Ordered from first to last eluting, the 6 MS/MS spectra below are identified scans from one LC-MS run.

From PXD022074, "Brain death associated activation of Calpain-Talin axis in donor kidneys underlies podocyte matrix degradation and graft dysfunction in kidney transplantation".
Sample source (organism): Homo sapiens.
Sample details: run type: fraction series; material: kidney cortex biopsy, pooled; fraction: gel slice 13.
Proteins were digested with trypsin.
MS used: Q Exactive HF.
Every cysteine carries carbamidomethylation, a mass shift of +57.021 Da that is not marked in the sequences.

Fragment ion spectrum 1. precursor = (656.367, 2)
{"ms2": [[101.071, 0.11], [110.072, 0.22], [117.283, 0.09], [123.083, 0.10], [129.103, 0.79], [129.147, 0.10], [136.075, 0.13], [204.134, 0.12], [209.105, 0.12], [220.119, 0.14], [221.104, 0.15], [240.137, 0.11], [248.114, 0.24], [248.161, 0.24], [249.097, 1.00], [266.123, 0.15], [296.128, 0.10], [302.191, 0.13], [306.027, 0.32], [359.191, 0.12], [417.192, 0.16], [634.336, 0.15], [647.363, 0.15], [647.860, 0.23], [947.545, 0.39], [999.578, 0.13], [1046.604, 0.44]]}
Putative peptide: QHVSIIEKETK - 90%
Formula: C57H98N16O19; Intensity explained: 69%; Cleavages seen: 4 of 10; From protein: Lanosterol 14-alpha demethylase (CYP51A1, Q16850); Taxon: Homo sapiens; Order not shown by the fragments: Q1-H2, S4-I6, E7-E9, T10-K11
Peak annotations: y2 (248.161), y5 (634.336), y8 (947.545), y9 (1046.604), b2 (266.123), y1-H2O (129.103), y3-H2O (359.191), b2-H2O (248.114), b2-NH3 (249.097), a1 (101.071), precursor-H2O++ (647.363), precursor-NH3++ (647.860), immonium H (110.072)

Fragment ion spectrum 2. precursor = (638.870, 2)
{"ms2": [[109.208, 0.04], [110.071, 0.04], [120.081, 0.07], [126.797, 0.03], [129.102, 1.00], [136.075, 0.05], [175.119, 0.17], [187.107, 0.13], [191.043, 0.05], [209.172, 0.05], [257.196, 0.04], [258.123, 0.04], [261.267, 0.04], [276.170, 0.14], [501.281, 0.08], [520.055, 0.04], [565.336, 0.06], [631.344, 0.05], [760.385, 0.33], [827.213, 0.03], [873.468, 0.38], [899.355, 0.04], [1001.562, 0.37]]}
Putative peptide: FKKIEEVVER - 99%
Formula: C58H97N15O17; Intensity explained: 52%; Cleavages seen: 6 of 9; From protein: Aldehyde dehydrogenase X, mitochondrial (ALDH1B1, P30837); Taxon: Homo sapiens; Order not shown by the fragments: E6-E9
Peak annotations: y1 (175.119), y5 (631.344), y6 (760.385), y7 (873.468), y8 (1001.562), y8++ (501.281), y9++ (565.336), b2 (276.170), internal KK (257.196), immonium F (120.081)

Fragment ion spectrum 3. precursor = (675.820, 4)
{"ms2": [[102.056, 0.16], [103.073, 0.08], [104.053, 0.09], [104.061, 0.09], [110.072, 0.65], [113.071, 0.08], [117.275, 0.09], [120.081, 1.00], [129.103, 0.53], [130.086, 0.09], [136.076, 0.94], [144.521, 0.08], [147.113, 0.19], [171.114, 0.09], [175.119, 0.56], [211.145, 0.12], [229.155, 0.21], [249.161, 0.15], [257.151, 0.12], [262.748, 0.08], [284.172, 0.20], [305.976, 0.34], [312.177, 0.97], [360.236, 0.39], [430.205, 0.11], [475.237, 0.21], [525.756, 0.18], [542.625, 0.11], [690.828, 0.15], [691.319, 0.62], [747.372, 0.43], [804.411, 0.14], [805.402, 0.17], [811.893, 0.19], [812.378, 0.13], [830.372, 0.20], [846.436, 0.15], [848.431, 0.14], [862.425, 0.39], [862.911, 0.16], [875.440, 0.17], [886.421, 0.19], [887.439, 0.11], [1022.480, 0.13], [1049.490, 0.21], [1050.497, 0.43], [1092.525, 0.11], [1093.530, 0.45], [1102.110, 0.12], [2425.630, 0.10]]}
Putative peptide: KCVSPEEFTEIMNQREQFYHK - 90%
Formula: C118H178N32O37S2; Intensity explained: 43%; Cleavages seen: 8 of 20; From protein: Hydroxymethylglutaryl-CoA synthase, mitochondrial (HMGCS2, P54868); Taxon: Homo sapiens; Order not shown by the fragments: K1-S4, P5-E7, M12-Y19
Peak annotations: y1 (147.113), y2 (284.172), y10++ (690.828), y11++ (747.372), y12++ (811.893), y13++ (862.425), b4 (475.237), b7 (830.372), y1-H2O (129.103), y1-NH3 (130.086), y3-NH3 (430.205), immonium E (102.056), immonium M (104.053), immonium H (110.072), immonium F (120.081), immonium Y (136.076)

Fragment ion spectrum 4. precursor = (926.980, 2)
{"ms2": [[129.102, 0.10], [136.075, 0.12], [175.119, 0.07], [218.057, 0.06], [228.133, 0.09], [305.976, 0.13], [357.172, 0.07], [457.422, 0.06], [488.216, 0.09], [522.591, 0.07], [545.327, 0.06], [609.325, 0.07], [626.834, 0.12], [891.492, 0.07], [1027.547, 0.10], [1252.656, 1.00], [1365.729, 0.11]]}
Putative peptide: GGLEMLPQALETHLTSR - 90%
Formula: C79H133N23O26S; Intensity explained: 69%; Cleavages seen: 6 of 16; From protein: Protoporphyrinogen oxidase (PPOX, P50336); Taxon: Homo sapiens; Order not shown by the fragments: G1-L3, P7-Q8, A9-S16
Peak annotations: y1 (175.119), y9 (1027.547), y11 (1252.656), y11++ (626.834), y12 (1365.729), b3 (228.133), b4 (357.172), b5 (488.216)

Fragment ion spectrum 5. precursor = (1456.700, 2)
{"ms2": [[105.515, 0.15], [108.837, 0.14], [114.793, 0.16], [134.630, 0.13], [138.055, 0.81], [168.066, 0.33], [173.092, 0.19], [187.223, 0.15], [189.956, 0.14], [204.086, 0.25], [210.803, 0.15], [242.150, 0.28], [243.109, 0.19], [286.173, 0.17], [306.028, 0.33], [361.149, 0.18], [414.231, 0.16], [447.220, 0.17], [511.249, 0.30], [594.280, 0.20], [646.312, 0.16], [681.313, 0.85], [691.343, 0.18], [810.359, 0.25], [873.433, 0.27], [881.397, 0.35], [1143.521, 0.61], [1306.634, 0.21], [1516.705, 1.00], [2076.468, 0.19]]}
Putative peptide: TAIQNYTVTEFQPLYYVAESFNDAK - 90%
Formula: C134H194N30O43; Intensity explained: 60%; Cleavages seen: 11 of 24; From protein: Phenylalanine-4-hydroxylase (PAH, P00439); Taxon: Homo sapiens; Order not shown by the fragments: T1-A2, N5-Y6, T7-Q12, P13-Y15, Y16-V17, N22-K25
Peak annotations: y4 (447.220), y5 (594.280), y6 (681.313), y7 (810.359), y8 (881.397), y10 (1143.521), y13 (1516.705), b2 (173.092), b3 (286.173), b4 (414.231), b6 (691.343), b5-NH3 (511.249), b8-H2O (873.433), internal IQ (242.150), internal QN (243.109)

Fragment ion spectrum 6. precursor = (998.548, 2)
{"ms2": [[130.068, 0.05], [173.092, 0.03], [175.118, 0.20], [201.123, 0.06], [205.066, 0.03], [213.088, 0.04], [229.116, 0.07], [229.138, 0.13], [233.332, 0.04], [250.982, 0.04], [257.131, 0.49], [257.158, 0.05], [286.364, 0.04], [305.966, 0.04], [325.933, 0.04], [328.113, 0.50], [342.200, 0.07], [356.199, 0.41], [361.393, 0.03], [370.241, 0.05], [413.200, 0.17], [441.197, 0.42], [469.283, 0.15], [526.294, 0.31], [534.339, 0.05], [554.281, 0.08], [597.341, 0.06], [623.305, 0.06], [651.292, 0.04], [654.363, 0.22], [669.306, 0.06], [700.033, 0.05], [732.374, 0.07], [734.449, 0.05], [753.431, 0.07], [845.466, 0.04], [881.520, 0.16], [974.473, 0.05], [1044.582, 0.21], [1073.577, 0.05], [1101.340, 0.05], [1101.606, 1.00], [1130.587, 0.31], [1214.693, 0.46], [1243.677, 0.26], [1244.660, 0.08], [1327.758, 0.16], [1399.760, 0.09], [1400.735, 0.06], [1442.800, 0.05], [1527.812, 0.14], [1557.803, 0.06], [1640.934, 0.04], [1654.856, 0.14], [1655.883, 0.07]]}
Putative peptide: LDLPDDLIGYFSLFLVR - 99%
Formula: C96H146N20O26; Intensity explained: 51%; Cleavages seen: 12 of 16; From protein: Sorting nexin-17 (SNX17, Q15036); Taxon: Homo sapiens; Order not shown by the fragments: L1-D2, S12-L13, F14-V16
Peak annotations: y1 (175.118), y4 (534.339), y6 (734.449), y7 (881.520), y8 (1044.582), y9 (1101.606), y10 (1214.693), y11 (1327.758), y12 (1442.800), y13 (1557.803), y14 (1654.856), b2 (229.116), b3 (342.200), b5 (554.281), b6 (669.306), y2-NH3 (257.158), y3-NH3 (370.241), b6-H2O (651.292), a2 (201.123), internal PDD (328.113), internal DLPD (441.197)